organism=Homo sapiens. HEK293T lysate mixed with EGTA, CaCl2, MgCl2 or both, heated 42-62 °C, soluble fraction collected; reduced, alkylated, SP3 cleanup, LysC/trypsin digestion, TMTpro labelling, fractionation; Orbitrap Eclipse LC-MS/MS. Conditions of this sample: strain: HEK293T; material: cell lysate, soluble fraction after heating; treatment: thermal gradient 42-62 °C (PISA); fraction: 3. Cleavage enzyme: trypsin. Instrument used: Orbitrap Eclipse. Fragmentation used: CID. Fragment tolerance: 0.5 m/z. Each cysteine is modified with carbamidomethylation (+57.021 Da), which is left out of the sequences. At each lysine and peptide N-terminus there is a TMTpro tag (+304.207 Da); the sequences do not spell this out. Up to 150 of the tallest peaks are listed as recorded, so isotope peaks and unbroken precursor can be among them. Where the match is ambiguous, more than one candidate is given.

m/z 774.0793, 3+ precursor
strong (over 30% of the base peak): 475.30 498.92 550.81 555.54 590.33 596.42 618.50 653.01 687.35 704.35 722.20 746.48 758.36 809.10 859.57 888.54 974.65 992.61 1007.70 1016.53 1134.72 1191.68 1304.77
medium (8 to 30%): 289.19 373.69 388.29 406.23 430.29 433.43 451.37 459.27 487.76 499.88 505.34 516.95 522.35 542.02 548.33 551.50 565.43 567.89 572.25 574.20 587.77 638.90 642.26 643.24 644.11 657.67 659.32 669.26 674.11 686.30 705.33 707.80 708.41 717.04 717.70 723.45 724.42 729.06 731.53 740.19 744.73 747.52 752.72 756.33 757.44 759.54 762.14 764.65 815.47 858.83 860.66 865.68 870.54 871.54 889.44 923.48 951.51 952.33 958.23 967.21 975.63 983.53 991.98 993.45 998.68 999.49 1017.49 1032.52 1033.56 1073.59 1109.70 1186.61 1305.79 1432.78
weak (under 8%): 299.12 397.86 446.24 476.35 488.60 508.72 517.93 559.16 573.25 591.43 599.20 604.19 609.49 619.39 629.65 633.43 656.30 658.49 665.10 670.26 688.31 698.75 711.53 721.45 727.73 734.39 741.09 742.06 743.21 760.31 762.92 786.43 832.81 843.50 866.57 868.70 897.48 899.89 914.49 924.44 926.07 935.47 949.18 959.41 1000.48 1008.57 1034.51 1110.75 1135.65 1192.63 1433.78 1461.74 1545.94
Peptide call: TVLQIDCGLQLANDSVNR
Reliability: almost certain, 99%
Mods: only the fixed ones | Explained intensity: 52% | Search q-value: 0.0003 | Organism: Homo sapiens | Precursor neutral mass: 2319.216 Da | Order taken from the database: none
Annotation:
ion	m/z
y2	289.19
y3	388.29
b1	406.23
y4	475.30
y4 13C	476.35
b2	505.34
y9²⁺	508.72
y10²⁺	565.43
y5	590.33
y5 13C	591.43
b3	618.50
b3 13C	619.39
b9²⁺	653.01
y12²⁺	674.11
y6-NH3	687.35
y6-NH3 13C	688.31
y6	704.35
y6 13C	705.33
b10²⁺	717.04
y13²⁺	731.53
b4	746.48
b4 13C	747.52
y7-H2O	757.44
y7-NH3	758.36
y7-NH3 13C	759.54
b11-H2O²⁺	764.65
b12²⁺	809.10
b5	859.57
b5 13C	860.66
y8	888.54
y8 13C	889.44
b14-H2O²⁺	914.49
b14²⁺	923.48
y17²⁺ or b15-H2O²⁺	958.23
b15²⁺	967.21
b6	974.65
b6 13C	975.63
y9-NH3	999.49
y9-NH3 13C	1000.48
b16-H2O²⁺	1007.70
y9 or b16²⁺	1016.53
b17²⁺	1073.59
b7	1134.72
b7 13C	1135.65
y11	1186.61
b8	1191.68
b8 13C	1192.63
b9	1304.77
b9 13C	1305.79
b10	1432.78
b10 13C	1433.78
y13	1461.74
b11	1545.94